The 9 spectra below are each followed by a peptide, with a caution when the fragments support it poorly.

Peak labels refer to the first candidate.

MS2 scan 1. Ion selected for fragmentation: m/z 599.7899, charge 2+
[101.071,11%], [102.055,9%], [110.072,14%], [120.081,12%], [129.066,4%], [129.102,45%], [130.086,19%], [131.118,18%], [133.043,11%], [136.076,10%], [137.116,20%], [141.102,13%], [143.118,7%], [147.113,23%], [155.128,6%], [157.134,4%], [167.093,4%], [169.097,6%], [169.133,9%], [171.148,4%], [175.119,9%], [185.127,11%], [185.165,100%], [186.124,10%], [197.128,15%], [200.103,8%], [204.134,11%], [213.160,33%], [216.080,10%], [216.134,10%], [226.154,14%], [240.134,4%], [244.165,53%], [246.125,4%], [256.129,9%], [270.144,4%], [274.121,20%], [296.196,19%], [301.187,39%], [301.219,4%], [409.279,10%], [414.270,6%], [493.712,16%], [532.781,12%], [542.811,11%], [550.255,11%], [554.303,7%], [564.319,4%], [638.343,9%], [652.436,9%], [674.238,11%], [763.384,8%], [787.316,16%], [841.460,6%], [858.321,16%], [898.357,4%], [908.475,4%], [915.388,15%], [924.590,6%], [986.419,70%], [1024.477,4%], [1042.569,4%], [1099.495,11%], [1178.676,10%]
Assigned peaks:
- y1 +K, 147.113
- y5, 674.238
- y6 +L, 787.316
- y7 +Q, 915.388
- y8 +A, 986.419
- y8++, 493.712
- y9 +I, 1099.495
- y9++, 550.255
- b2 +VI, 213.160
- b7, 763.384
- y1-H2O, 129.102
- y1-NH3, 130.086
- y7-NH3, 898.357
- a2, 185.165
- immonium Q, 101.071
- immonium E, 102.055
- immonium C(cam), 133.043
Matches:
- VIAQLSEC(+57.02)EK and a sodium ion in place of a proton (+21.982 Da), position not fixed by the fragments | probable
Source protein: DNA repair protein RAD50 (RAD50, Q92878)
Species: Homo sapiens

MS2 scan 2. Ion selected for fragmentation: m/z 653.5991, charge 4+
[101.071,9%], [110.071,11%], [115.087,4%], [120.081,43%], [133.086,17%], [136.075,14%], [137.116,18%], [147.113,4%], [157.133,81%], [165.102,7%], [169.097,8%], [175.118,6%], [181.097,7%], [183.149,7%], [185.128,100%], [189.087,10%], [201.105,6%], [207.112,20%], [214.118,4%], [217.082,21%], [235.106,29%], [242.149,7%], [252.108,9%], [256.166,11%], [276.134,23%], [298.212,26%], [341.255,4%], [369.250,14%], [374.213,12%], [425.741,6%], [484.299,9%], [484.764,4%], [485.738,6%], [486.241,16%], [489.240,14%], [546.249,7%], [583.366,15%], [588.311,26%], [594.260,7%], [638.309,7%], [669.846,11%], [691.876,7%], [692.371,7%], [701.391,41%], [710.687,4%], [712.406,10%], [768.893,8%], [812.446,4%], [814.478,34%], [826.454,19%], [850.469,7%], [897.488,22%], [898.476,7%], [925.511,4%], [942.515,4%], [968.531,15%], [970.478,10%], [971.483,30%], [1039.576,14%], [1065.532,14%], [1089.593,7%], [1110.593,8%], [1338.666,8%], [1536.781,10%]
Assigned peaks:
- y3 +YK(+8.01)R(+10.01), 484.299
- y4 +V, 583.366
- y5 +E, 712.406
- y6 +N, 826.454
- y7 +A, 897.488
- y8 +A, 968.531
- y8++, 484.764
- y9 +A, 1039.576
- y10 +A, 1110.593
- y12++ +PM, 669.846
- y14 +PT, 1536.781
- y14++, 768.893
- y20++, 1065.532
- y20+++, 710.687
- b2 +LA, 185.128
- b3 +I, 298.212
- b4 +A, 369.250
- a2, 157.133
- a4, 341.255
- internal VN, 214.118
- internal ALG, 242.149
- internal NH, 252.108
- internal AIA, 256.166
- immonium H, 110.071
- immonium Y, 136.075
Matches:
- LAIALGDAVNHPTPMAAAANEVYK(+8.01)R(+10.01) | confident
Elemental formula: C102[13C]12H185N27[15N]6O34S
Intensity explained: 47%
Cleavages seen: 14 of 24
Source protein: Cytokine-like nuclear factor N-PAC (GLYR1, Q49A26)
Species: Homo sapiens
Stretches of unproven order: L1-A2, G6-H11, P12-T13, P14-M15, Y23-R25

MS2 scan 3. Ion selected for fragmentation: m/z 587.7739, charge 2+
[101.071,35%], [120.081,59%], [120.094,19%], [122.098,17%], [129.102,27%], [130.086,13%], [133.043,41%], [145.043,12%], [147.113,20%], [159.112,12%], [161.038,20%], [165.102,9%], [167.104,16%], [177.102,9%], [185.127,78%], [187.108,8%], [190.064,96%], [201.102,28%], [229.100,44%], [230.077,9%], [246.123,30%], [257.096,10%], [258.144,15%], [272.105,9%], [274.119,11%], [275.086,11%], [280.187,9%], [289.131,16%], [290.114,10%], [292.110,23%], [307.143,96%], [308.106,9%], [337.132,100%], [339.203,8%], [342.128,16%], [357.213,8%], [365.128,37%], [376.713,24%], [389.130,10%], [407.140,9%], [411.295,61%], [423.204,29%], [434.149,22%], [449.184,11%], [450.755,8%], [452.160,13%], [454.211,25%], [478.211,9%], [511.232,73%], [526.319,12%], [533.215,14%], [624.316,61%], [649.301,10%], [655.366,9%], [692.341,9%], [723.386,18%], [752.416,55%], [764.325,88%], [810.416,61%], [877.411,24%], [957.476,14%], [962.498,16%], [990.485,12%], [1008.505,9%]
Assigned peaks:
- y1 +K, 147.113
- y2 +C(+57.02), 307.143
- y3 +F, 454.211
- y4 +G, 511.232
- y5 +L, 624.316
- y6 +V, 723.386
- y7 +S, 810.416
- y8 +F, 957.476
- b2 +(+57.02)-C(+57.02)F, 365.128
- b3 +S, 452.160
- y1-H2O, 129.102
- y1-NH3, 130.086
- y2-H2O, 289.131
- y2-NH3, 290.114
- b3-H2O, 434.149
- b4-H2O, 533.215
- a1, 190.064
- a2, 337.132
- internal SV-CO, 159.112
- internal SV, 187.108
- internal FC(+57.02), 308.106
- internal SVLG, 357.213
- internal LGFC(+57.02), 478.211
- immonium F, 120.081
- immonium C(cam), 133.043
Matches:
- (+57.02)-C(+57.02)FSVLGFC(+57.02)K | likely

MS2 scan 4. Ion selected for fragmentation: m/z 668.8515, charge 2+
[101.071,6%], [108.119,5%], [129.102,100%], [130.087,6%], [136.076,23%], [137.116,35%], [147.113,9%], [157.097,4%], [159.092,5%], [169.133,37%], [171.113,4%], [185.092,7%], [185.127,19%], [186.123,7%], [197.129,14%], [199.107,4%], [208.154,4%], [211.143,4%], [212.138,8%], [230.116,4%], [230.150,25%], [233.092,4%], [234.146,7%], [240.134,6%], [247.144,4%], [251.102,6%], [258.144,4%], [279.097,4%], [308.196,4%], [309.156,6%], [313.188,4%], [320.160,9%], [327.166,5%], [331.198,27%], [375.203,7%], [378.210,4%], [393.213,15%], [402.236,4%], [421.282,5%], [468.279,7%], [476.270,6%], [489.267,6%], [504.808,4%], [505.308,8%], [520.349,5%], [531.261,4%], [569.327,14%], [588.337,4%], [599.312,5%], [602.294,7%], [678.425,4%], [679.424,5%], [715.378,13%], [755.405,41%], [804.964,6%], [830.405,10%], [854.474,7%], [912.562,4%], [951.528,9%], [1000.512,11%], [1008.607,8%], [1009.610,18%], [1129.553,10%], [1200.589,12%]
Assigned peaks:
- y1 +R(+10.01), 185.127
- y4 +SC(+57.02)V, 531.261
- y5 +A, 602.294
- y6 +L, 715.378
- y7 +D, 830.405
- y9 +GL, 1000.512
- y10 +E, 1129.553
- y11 +A, 1200.589
- b2 +K(+8.01)A, 208.154
Matches:
- K(+8.01)AEGLDLASC(+57.02)VR(+10.01) | probable
Elemental formula: C42[13C]12H95N11[15N]6O19S
Intensity explained: 13%
Cleavages seen: 8 of 11
Source protein: ATP-dependent RNA helicase DDX55 (DDX55, Q8NHQ9)
Species: Homo sapiens
Stretches of unproven order: G4-L5, S9-V11

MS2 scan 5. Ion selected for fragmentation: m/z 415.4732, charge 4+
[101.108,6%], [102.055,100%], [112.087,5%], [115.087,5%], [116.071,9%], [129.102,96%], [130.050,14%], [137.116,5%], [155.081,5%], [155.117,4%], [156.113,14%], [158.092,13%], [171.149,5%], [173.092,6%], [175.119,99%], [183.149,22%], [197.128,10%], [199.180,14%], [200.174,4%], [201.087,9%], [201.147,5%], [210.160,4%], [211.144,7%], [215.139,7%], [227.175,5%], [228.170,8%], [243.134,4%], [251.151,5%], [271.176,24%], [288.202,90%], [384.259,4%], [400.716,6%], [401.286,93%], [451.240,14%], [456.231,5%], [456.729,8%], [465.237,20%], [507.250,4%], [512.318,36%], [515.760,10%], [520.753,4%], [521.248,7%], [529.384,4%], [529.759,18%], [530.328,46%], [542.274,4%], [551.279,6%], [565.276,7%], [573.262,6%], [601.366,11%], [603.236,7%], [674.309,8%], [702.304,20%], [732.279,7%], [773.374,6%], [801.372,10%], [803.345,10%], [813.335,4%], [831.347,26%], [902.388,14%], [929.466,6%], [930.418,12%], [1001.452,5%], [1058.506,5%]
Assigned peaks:
- y1 +R, 175.119
- y2 +L, 288.202
- y3 +L, 401.286
- y3++, 201.147
- y4 +E, 530.328
- b9, 930.418
- b10 +A, 1001.452
- b11++ +K, 565.276
- y1-NH3, 158.092
- y2-NH3, 271.176
- y3-NH3, 384.259
- y4-H2O, 512.318
- internal LL-CO, 199.180
- internal EL-CO, 215.139
- internal LL, 227.175
- internal EL, 243.134
- immonium K, 101.108
- immonium E, 102.055
- immonium R-NH3, 112.087
Matches:
- (+26.02)-GEGTEKSSQAKELLR | possible

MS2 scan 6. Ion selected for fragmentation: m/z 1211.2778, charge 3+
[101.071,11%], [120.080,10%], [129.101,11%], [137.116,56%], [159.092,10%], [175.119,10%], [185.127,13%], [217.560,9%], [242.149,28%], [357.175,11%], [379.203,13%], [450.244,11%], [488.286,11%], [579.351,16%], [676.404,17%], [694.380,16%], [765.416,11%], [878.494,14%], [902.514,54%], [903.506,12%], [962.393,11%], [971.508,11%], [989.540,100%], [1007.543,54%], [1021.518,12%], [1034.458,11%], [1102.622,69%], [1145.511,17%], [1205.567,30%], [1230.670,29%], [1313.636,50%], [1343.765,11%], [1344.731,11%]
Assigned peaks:
- y1 +R(+10.01), 185.127
- y2 +G, 242.149
- y3 +H, 379.203
- y4 +A, 450.244
- y6 +LL, 676.404
- y8 +PE, 902.514
- y9 +S, 989.540
- y10 +I, 1102.622
- y11 +Q, 1230.670
- y12 +L, 1343.765
- b5, 579.351
- b6 +D, 694.380
- b7 +A, 765.416
- b8 +L, 878.494
- b9 +E, 1007.543
- y9-H2O, 971.508
- b22-NH3++, 1313.636
- immonium Q, 101.071
- immonium W, 159.092
Matches:
- K(+8.01)LESLDALEPEEK(+8.01)AEDC(+57.02)WELQISPELLAHGR(+10.01) | confident
Elemental formula: C139[13C]18H249N33[15N]8O54S
Intensity explained: 71%
Cleavages seen: 15 of 30
Source protein: Kinesin-like protein KIF22 (KIF22, Q14807)
Species: Homo sapiens
Stretches of unproven order: K1-L5, P10-E19, P24-E25

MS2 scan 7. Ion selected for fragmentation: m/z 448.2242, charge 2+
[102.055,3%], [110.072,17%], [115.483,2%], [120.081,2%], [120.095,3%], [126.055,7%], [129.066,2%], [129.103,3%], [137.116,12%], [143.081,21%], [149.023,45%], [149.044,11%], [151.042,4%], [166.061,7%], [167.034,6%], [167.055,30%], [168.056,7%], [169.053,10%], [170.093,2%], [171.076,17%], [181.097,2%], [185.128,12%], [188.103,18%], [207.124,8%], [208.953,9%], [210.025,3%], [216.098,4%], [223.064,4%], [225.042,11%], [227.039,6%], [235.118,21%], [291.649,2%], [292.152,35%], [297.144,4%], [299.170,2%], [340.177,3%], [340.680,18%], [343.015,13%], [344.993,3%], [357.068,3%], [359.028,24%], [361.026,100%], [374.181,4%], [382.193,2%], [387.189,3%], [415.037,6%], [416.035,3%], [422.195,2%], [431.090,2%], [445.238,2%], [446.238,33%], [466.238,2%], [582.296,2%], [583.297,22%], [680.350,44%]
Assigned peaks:
- y1 +R(+10.01), 185.128
- y2 +N, 299.170
- y3 +F, 446.238
- y4 +H, 583.297
- y4++, 292.152
- y5 +P, 680.350
- y5++, 340.680
- b2 +NT, 216.098
- y6-H2O++, 382.193
- a2, 188.103
- immonium H, 110.072
- immonium F, 120.081
Matches:
- NTPHFNR(+10.01) | confident
Elemental formula: C32[13C]6H56N10[15N]4O11
Intensity explained: 33%
Cleavages seen: 5 of 6
Source protein: Ribosomal RNA processing protein 1 homolog B (RRP1B, Q14684)
Species: Homo sapiens
Stretches of unproven order: N1-T2

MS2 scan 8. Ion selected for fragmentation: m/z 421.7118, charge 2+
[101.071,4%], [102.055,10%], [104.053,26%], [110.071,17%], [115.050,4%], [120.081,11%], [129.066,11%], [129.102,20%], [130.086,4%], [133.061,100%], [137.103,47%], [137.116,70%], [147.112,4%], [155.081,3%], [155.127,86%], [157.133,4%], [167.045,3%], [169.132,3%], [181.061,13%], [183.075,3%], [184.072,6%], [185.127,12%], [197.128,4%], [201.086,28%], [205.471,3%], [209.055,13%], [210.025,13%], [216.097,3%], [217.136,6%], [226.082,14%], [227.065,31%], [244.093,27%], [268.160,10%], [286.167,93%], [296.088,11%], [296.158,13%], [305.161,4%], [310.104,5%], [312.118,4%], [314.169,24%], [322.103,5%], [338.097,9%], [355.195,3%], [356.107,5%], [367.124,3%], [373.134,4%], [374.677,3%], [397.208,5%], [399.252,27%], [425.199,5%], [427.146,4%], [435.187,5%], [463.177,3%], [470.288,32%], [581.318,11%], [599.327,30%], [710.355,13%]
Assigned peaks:
- y1 +K(+8.01), 155.127
- y2 +M, 286.167
- y3 +L, 399.252
- y4 +A, 470.288
- y5 +E, 599.327
- b2 +DQ, 244.093
- b3 +E, 373.134
- y1-H2O, 137.116
- y5-H2O, 581.318
- y6-NH3, 710.355
- y6-H2O++, 355.195
- b2-H2O, 226.082
- b2-NH3, 227.065
- b3-NH3, 356.107
- b4-NH3, 427.146
- a2, 216.097
- internal AL-CO, 157.133
- internal EA-H2O, 183.075
- internal AL, 185.127
- internal EA, 201.086
- internal EAL-H2O, 296.158
- internal EAL, 314.169
- immonium Q, 101.071
- immonium E, 102.055
- immonium M, 104.053
Matches:
- DQEALMK(+8.01) | confident
Elemental formula: C28[13C]6H59N7[15N]2O13S
Intensity explained: 62%
Cleavages seen: 5 of 6
Source protein: Myb-binding protein 1A (MYBBP1A, Q9BQG0)
Species: Homo sapiens
Stretches of unproven order: D1-Q2

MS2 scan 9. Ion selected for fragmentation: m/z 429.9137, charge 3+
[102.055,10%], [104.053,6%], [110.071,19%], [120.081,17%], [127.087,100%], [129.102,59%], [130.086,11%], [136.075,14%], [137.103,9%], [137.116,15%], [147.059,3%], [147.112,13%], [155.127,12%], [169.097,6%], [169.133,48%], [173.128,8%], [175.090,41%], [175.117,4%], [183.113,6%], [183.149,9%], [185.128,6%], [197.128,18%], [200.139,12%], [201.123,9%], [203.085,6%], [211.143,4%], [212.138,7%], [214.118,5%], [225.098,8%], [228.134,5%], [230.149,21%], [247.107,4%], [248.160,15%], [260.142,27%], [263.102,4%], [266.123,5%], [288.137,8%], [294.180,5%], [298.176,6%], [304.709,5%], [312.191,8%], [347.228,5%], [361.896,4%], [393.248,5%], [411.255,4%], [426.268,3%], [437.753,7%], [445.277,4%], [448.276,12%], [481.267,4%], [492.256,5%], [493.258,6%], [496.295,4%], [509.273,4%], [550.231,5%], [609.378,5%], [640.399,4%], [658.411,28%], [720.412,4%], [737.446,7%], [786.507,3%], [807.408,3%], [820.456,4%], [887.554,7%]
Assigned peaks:
- y1 +K(+8.01), 155.127
- y4 +NNI, 496.295
- y5 +L, 609.378
- y6 +Q, 737.446
- y7++ +H, 437.753
- y8++ +S, 481.267
- b2 +VN, 214.118
- y1-H2O, 137.116
- y6-NH3, 720.412
- immonium H, 110.071
Matches:
- VNLSHQLNNIK(+8.01) | probable
Elemental formula: C49[13C]6H94N16[15N]2O17
Intensity explained: 11%
Cleavages seen: 7 of 10
Source protein: ATPase family AAA domain-containing protein 5 (ATAD5, Q96QE3)
Species: Homo sapiens
Stretches of unproven order: V1-N2, N8-I10

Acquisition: Biological source: Homo sapiens. SILAC-labelled 293T nuclear extract; pull-down with biotinylated H2A or H2AK119ub1 mononucleosomes on streptavidin beads; light and heavy eluates combined, in-gel digested; nano-LC-MS/MS on Easy nLC 1000 with Q Exactive. Sample conditions: strain: HEK293T; material: nuclear extract pull-down; extract: mononucleosome pull-down, in-gel digest; bait: H2AK119ub1 mononucleosome and unmodified H2A mononucleosome mixed. Cleaved with trypsin. The mass spectrometer used was Q Exactive, with HCD as the fragmentation method.